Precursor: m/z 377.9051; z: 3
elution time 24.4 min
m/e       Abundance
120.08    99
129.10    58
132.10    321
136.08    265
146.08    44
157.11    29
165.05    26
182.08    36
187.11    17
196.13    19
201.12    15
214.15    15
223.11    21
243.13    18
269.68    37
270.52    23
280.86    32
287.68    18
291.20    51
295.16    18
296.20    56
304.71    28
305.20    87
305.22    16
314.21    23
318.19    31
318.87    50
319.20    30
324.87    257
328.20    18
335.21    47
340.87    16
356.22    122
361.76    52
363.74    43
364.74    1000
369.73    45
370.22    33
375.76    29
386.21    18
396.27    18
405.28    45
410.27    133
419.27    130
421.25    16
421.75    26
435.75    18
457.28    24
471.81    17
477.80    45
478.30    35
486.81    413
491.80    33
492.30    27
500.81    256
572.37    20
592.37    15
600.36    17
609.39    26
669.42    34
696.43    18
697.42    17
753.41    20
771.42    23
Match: RPRKVISYL, very strong
Modifications: none
Molecular formula: C52H90N16O12
Theoretical neutral mass: 1130.6924 Da
Error: +0.9 ppm
Matched intensity: 24%
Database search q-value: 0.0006
Protein match: PMS1 protein homolog 1 (PMS1, P54277)
Measured neutral mass: 1130.693 Da
Marked peaks:
m/z 132.10: y1+
m/z 295.16: y2+
m/z 269.68: b4++
m/z 375.76: b6++
m/z 419.27: b7++
m/z 500.81: b8++
m/z 491.80: b8-H2O++
m/z 492.30: b8-NH3++
m/z 136.08: Imm-Y

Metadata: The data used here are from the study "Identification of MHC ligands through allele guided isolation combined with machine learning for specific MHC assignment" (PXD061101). This one is from Homo sapiens. Recorded for this sample: strain: LP-1; material: cell line MHC class I immunopeptides; extract: sequential acetonitrile elution (mix). The peptides were not produced by a protease digestion step. These are HCD spectra acquired on Q Exactive.